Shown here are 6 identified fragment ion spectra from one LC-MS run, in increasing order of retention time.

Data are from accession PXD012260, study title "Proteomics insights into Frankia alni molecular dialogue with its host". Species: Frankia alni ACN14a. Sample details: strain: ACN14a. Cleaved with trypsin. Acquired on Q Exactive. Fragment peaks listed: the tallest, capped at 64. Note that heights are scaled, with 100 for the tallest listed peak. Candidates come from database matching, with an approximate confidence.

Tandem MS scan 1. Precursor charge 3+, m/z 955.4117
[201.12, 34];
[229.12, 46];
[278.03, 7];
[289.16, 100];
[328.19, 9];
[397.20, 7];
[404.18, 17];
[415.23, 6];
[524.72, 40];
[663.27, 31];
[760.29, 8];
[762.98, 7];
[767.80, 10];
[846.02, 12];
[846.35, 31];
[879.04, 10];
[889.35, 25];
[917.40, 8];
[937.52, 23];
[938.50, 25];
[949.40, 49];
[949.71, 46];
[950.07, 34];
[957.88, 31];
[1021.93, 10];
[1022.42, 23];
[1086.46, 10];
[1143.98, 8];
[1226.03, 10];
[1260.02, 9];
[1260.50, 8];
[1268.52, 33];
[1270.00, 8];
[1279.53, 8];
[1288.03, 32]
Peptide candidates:
  DLVSYNEKHNEANGEDNRDGSDDNR as its M+1 isotope | secure
Annotation:
  201.12 a2
  229.12 b2
  289.16 y2
  328.19 b3
  397.20 b4-H2O
  524.72 y9++
  663.27 y6
  760.29 y7-H2O
  767.80 y14++
  846.02 y22+++
  846.35 y22+++ M+1
  879.04 y23+++
  889.35 y16++
  949.40 p-NH3+++
  957.88 y17++
  1021.93 y18++
  1022.42 y18++ M+1
  1260.02 y22-NH3++
  1268.52 y22++
  1279.53 b23-NH3++
  1288.03 b23++

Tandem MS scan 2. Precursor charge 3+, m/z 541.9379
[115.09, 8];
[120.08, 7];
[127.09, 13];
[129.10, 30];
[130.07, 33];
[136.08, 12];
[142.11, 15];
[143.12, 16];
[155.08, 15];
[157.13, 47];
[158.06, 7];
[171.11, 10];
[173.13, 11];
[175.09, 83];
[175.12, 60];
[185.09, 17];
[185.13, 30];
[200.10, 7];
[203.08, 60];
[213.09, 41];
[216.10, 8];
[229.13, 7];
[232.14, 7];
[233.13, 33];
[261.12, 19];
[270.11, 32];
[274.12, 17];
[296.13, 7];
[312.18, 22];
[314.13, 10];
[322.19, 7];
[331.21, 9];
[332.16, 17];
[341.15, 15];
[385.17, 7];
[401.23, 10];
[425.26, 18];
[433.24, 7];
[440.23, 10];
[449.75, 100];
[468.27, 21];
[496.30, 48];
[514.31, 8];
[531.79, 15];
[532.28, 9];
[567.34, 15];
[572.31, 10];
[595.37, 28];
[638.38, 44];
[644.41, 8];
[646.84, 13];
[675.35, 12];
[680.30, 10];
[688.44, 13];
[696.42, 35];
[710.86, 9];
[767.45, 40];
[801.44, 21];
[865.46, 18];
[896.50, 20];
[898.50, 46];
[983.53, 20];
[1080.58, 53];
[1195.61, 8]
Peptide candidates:
  MAAGPDPSEATVAIHR as its M+1 isotope | secure
Annotation:
  127.09 int. GP-CO
  143.12 int. VA-CO
  155.08 int. GP
  157.13 int. AI-CO
  171.11 int. VA
  175.09 a2
  175.12 y1
  185.09 int. PS
  185.13 int. AI
  200.10 int. AAG
  203.08 b2
  213.09 int. PD
  270.11 int. GPD
  274.12 b3
  296.13 int. PSE-H2O
  312.18 y2
  314.13 int. PSE
  322.19 int. AIH
  341.15 int. AGPD
  385.17 int. PSEA
  425.26 y3
  496.30 y4
  531.79 y10-H2O++
  532.28 y10-NH3++
  595.37 y5
  646.84 y12++
  675.35 y13++
  696.42 y6
  710.86 y14++
  767.45 y7
  896.50 y8
  983.53 y9
  1080.58 y10
  1195.61 y11

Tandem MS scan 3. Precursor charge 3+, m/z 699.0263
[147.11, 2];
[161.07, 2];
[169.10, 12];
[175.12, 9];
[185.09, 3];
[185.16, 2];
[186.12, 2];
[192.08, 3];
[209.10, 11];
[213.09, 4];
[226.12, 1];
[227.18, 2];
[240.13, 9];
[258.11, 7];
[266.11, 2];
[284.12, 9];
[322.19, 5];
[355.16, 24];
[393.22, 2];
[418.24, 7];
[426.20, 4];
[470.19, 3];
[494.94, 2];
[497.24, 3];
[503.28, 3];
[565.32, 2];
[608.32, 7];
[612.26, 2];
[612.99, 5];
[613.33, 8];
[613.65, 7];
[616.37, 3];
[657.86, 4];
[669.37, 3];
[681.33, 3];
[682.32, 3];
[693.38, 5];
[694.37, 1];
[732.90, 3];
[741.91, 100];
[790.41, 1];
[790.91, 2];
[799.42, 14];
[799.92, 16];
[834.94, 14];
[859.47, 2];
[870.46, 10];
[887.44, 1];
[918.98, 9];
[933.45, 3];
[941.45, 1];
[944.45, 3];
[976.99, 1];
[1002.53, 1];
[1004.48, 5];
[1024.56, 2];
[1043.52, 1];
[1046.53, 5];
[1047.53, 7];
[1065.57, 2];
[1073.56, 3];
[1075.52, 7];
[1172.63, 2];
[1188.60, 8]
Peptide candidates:
  AADPAADPAVSSPAALRDTAAR as its M+1 isotope | probable
Annotation:
  169.10 int. PA
  175.12 y1
  185.09 int. SP
  213.09 int. DP
  240.13 int. PAA
  258.11 b3
  284.12 int. ADP
  355.16 b4
  418.24 y4
  426.20 b5
  497.24 b6
  608.32 y12++
  612.26 b7
  612.99 y19+++
  613.33 y19+++ M+1
  657.86 y13++
  693.38 y14++
  732.90 y15-H2O++
  741.91 y15++
  790.41 y16-H2O++
  790.91 y16-NH3++
  799.42 y16++
  799.92 y16++ M+1
  834.94 y17++
  870.46 y18++
  918.98 y19++
  1024.56 y10-NH3
  1047.53 p++

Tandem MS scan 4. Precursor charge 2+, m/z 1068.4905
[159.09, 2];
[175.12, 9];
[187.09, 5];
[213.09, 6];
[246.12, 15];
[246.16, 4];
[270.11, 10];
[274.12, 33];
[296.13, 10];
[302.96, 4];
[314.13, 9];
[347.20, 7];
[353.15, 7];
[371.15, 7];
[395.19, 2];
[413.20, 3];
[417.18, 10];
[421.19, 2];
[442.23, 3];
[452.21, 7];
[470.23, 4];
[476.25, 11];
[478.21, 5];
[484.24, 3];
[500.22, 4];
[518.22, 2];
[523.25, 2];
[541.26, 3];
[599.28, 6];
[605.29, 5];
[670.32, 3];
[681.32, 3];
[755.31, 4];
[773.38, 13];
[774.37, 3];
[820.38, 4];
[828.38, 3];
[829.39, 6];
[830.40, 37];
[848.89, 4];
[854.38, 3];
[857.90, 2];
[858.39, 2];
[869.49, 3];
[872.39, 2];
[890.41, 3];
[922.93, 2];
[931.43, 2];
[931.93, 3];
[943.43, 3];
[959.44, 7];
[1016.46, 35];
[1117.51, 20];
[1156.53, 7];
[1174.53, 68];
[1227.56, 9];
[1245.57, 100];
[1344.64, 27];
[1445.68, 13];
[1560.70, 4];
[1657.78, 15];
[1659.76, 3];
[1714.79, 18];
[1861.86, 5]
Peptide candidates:
  SWFGPDTVAGTGEGPAEETAR as its M+1 isotope | secure
Annotation:
  159.09 Imm-W
  175.12 y1
  213.09 int. PD
  246.12 a2
  246.16 y2
  270.11 int. GPD
  274.12 b2
  296.13 int. PDT-H2O
  314.13 int. PDT
  347.20 y3
  371.15 int. GPDT
  413.20 int. PDTV
  417.18 int. FGPD
  421.19 b3
  476.25 y4
  478.21 b4
  541.26 int. PDTVAG
  605.29 y5
  773.38 y7
  820.38 y17-H2O++
  829.39 y17++
  830.40 y8
  848.89 y18-H2O++
  857.90 y18++
  872.39 b8-H2O
  890.41 b8
  931.43 y19++
  931.93 y19++ M+1
  943.43 b9-H2O
  959.44 y9
  1016.46 y10
  1117.51 y11
  1156.53 y12-H2O
  1174.53 y12
  1227.56 y13-H2O
  1245.57 y13
  1344.64 y14
  1445.68 y15
  1657.78 y17
  1714.79 y18
  1861.86 y19

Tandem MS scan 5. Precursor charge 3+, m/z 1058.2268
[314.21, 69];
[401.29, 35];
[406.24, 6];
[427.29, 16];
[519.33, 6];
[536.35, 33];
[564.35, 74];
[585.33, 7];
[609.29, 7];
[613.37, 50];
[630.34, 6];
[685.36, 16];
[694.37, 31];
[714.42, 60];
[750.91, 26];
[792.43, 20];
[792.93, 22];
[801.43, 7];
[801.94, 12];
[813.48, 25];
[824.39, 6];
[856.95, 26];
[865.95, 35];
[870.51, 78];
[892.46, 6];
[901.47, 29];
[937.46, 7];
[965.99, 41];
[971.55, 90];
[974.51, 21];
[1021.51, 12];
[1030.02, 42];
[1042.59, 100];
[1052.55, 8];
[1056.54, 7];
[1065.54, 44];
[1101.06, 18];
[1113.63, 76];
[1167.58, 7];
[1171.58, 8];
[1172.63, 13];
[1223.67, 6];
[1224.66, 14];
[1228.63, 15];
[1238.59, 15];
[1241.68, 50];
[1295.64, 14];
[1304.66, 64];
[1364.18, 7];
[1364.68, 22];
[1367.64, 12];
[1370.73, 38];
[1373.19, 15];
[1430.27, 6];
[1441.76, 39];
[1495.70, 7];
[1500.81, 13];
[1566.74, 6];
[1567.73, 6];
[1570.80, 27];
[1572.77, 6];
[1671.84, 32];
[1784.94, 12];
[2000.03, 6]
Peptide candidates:
  SLIIHPATTTHSQLTEAEQAATGVTPDLIR as its M+1 isotope | secure
Annotation:
  314.21 b3
  401.29 y3
  427.29 b4
  536.35 a5
  564.35 b5
  609.29 int. PATTTH
  613.37 y5
  630.34 b12++
  685.36 b13-H2O++
  694.37 b13++
  714.42 y6
  750.91 b14++
  792.43 b15-H2O++
  792.93 b15-NH3++
  801.43 b15++
  801.94 b15++ M+1
  813.48 y7
  856.95 b16-H2O++
  865.95 b16++
  870.51 y8
  892.46 b17-H2O++
  901.47 b17++
  965.99 b18++
  971.55 y9
  1021.51 b19-NH3++
  1030.02 b19++
  1042.59 y10
  1056.54 b20-H2O++
  1065.54 b20++
  1101.06 b21++
  1113.63 y11
  1171.58 b23-NH3++
  1172.63 b11
  1223.67 y12-H2O
  1224.66 y12-NH3
  1241.68 y12
  1295.64 y25-H2O++
  1304.66 y25++
  1364.18 y26-H2O++
  1364.68 y26-NH3++
  1370.73 y13
  1373.19 y26++
  1441.76 y14
  1500.81 b14
  1570.80 y15
  1671.84 y16
  1784.94 y17
  2000.03 y19

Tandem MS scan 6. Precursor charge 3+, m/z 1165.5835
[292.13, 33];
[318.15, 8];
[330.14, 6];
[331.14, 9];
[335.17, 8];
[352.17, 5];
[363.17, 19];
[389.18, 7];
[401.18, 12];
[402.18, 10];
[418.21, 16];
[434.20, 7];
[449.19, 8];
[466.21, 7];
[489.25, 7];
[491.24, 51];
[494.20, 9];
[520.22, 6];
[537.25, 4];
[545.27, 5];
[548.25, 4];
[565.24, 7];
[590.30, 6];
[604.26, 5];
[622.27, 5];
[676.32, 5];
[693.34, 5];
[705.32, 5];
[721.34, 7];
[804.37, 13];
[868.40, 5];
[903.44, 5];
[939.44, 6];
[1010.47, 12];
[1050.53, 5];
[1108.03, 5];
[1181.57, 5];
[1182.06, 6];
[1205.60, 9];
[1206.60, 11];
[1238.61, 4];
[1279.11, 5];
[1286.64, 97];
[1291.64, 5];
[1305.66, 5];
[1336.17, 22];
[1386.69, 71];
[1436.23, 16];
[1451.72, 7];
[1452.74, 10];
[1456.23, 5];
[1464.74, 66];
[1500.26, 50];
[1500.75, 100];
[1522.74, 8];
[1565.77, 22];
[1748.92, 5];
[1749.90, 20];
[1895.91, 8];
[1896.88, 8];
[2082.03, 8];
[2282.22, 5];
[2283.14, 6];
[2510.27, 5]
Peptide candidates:
  YGAAMAGVTVPLFYRPFESSGPAIAAYVDAMNR as its M+2 isotope | secure
Annotation:
  292.13 b3
  331.14 int. GAAM
  335.17 a4
  363.17 b4
  466.21 a5
  491.24 y4
  494.20 b5
  537.25 a6
  565.24 b6
  604.26 b7-H2O
  622.27 b7
  693.34 a8
  721.34 b8
  804.37 b9-H2O
  868.40 y7
  903.44 b10-H2O
  939.44 y8
  1010.47 y9
  1108.03 y20++
  1181.57 y21++
  1286.64 y23++
  1291.64 y12
  1336.17 y24++
  1386.69 y25++
  1436.23 y26++
  1456.23 y27-NH3++
  1464.74 y27++
  1500.26 y28++
  1500.75 y28++ M+1
  1522.74 y15
  1565.77 y29++
  1895.91 y18